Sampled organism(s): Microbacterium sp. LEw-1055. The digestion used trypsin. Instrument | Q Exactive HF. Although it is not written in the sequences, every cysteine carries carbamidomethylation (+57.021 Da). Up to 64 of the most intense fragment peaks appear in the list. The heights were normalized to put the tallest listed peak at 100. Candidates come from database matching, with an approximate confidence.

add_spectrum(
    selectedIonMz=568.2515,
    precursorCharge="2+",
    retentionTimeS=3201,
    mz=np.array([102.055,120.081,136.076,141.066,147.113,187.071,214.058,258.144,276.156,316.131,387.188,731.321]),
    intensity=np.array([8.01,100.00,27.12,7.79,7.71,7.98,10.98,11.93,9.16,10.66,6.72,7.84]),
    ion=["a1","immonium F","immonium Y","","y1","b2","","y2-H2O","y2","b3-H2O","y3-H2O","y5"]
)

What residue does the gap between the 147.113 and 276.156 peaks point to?
They sit 129.043 apart, and that matches glutamate (E) (residue mass 129.043).

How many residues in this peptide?
Residue count: 9.

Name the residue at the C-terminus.
K, that is, lysine.

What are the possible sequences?
EGFAYYEEK - 0.99